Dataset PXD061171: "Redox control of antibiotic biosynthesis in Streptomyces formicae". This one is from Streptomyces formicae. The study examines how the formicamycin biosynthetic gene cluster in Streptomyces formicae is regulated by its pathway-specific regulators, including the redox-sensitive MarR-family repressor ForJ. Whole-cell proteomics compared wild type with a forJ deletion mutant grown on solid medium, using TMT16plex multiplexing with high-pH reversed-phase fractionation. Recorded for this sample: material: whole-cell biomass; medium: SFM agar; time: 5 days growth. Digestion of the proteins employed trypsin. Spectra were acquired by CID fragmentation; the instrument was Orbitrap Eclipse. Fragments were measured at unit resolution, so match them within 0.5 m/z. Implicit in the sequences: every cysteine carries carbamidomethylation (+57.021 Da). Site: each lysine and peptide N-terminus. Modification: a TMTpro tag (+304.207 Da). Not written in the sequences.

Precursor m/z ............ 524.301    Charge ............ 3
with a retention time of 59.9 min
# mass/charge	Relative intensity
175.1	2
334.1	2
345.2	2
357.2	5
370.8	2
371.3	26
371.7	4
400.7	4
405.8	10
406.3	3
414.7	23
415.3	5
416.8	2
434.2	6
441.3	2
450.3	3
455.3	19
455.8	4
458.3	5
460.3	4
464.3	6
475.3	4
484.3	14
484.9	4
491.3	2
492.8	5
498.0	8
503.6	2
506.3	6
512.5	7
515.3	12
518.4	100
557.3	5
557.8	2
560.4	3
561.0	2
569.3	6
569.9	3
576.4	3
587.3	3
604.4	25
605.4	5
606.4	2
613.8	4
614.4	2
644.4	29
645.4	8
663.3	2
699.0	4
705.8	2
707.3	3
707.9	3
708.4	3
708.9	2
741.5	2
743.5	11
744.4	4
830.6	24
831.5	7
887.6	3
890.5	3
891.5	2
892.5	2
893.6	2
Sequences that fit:
- EGIHSVGELVAR [secure]
Modified residues: only the fixed ones; Bond coverage: 10 of 11; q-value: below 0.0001; From protein: DNA-directed RNA polymerase subunit alpha (rpoA, A0A291QDG2); Residues: 267-278; Taxon: Streptomyces formicae; Order taken from the database: V10-A11
Fragment annotation: 458.3: y4, 587.3: y5, 644.4: y6, 743.5: y7, 830.6: y8, 484.3: y9++, 434.2: b1, 491.3: b2, 604.4: b3, 741.5: b4, 371.3: b4++, 414.7: b5++, 464.3: b6++, 492.8: b7++, 613.8: b9++, 699.0: b11++, 441.3: y4-NH3, 405.8: b5-H2O++, 455.3: b6-H2O++, 406.3: a1, 576.4: a3, 518.4: prec-H2O+++, 605.4: b3 iso1, 645.4: y6 iso1, 744.4: y7 iso1, 831.5: y8 iso1